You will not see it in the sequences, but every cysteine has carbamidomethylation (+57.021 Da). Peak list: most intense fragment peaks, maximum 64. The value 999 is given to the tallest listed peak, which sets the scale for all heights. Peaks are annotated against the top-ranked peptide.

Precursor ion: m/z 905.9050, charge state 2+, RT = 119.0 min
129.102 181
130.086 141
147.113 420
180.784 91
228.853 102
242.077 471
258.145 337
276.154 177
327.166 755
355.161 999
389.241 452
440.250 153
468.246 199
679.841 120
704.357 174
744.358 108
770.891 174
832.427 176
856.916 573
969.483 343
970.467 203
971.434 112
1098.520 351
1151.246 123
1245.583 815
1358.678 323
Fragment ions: 147.113 -> y1 | 276.154 -> y2 | 389.241 -> y3 | 704.357 -> y5 | 832.427 -> y6 | 969.483 -> y7 | 1098.520 -> y8 | 1245.583 -> y9 | 1358.678 -> y10 | 679.841 -> y10 2+ | 129.102 -> y1-H2O | 130.086 -> y1-NH3 | 258.145 -> y2-H2O | 770.891 -> y12-H3PO4 2+ | 242.077 -> b3-H3PO4 | 355.161 -> b4-H3PO4 | 468.246 -> b5-H3PO4 | 744.358 -> b7-H3PO4 | 856.916 -> parent-H3PO4 2+
Interpretation: GDS[Phospho]LIFEHQWELEK
Match confidence: confident, 99%
Modified residues: phosphorylation on S3
From protein: Kinesin-like protein unc-104 (unc-104, P23678)
Position in protein: 1286-1299
Protein's organism: Caenorhabditis elegans
Order taken from the database: G1-L4, W10-E11

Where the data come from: The sample under study is from Caenorhabditis elegans. Recorded for this sample: material: whole animals, neuronal proteins labelled by TurboID; genotype: pan-neuronal pkc-1(A160E) gain of function; pan-neuronal TurboID; time: young adult; extract: streptavidin-enriched proteins, phosphopeptides. Cleaved with trypsin. Setup: Q Exactive HF, HCD.